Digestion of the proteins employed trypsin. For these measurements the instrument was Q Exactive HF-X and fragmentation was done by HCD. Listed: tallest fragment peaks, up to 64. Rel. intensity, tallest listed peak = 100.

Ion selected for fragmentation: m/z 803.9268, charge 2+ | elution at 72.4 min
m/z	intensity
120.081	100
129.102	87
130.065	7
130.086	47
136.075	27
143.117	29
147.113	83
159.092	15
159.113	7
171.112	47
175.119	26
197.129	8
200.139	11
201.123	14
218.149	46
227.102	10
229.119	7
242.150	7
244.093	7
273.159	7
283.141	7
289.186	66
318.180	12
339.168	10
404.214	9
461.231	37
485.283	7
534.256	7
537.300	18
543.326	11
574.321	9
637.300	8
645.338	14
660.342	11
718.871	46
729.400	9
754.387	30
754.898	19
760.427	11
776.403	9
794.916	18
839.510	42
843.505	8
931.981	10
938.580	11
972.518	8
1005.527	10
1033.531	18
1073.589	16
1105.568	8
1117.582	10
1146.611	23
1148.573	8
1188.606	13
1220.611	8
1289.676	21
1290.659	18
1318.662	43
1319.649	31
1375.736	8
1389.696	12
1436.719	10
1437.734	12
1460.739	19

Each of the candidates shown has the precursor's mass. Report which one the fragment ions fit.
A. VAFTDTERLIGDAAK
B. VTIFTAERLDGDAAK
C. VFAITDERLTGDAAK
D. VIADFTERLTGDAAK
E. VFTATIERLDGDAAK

A, namely VAFTDTERLIGDAAK.

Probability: 99%
Explained peaks: y1 (147.113), y2 (218.149), y3 (289.186), y4 (404.214), y5 (461.231), y6 (574.321), y8 (843.505), y10 (1073.589), y10++ (537.300), y11 (1188.606), y12 (1289.676), y12++ (645.338), y13++ (718.871), y14++ (754.387), b2 (171.112), b3 (318.180), b5 (534.256), b9 (1033.531), b10 (1146.611), b12 (1318.662), b13 (1389.696), b14 (1460.739), y1-H2O (129.102), y1-NH3 (130.086), y2-H2O (200.139), y2-NH3 (201.123), a2 (143.117), a12 (1290.659), parent-H2O++ (794.916), GDA internal (244.093), imm F (120.081)